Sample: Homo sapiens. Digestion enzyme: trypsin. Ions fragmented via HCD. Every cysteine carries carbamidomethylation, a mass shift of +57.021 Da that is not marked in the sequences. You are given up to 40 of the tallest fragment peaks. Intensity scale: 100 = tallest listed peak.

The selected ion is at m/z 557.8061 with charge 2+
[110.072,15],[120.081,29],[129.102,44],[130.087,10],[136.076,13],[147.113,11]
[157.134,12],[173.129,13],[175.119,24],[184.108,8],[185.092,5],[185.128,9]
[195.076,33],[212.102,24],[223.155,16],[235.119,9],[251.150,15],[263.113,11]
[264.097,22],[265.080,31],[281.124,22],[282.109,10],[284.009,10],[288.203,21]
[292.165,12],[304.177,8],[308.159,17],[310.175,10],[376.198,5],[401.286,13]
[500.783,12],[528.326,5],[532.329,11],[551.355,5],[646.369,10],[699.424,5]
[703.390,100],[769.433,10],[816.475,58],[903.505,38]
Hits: {"NPSLGNMILR": 0.99}
Mods: none; Elemental formula: C47H83N15O14S; Theoretical neutral mass: 1113.5965 Da; Mass error: +1.1 ppm; Matched intensity: 53%; Protein's organism: Homo sapiens; Residues whose order the peaks leave open: none
Assignments:
[110.072,15] <unassigned>,[120.081,29] <unassigned>,[129.102,44] <unassigned>,[130.087,10] <unassigned>,[136.076,13] <unassigned>,[147.113,11] <unassigned>
[157.134,12] <unassigned>,[173.129,13] <unassigned>,[175.119,24] <y1+>,[184.108,8] <a2+>,[185.092,5] <int(PS)>,[185.128,9] <unassigned>
[195.076,33] <b2-NH3+>,[212.102,24] <b2+>,[223.155,16] <unassigned>,[235.119,9] <unassigned>,[251.150,15] <unassigned>,[263.113,11] <unassigned>
[264.097,22] <unassigned>,[265.080,31] <unassigned>,[281.124,22] <b3-H2O+>,[282.109,10] <b3-NH3+>,[284.009,10] <unassigned>,[288.203,21] <y2+>
[292.165,12] <unassigned>,[304.177,8] <unassigned>,[308.159,17] <unassigned>,[310.175,10] <unassigned>,[376.198,5] <unassigned>,[401.286,13] <y3+>
[500.783,12] <y9++>,[528.326,5] <unassigned>,[532.329,11] <y4+>,[551.355,5] <unassigned>,[646.369,10] <y5+>,[699.424,5] <unassigned>
[703.390,100] <y6+>,[769.433,10] <unassigned>,[816.475,58] <y7+>,[903.505,38] <y8+>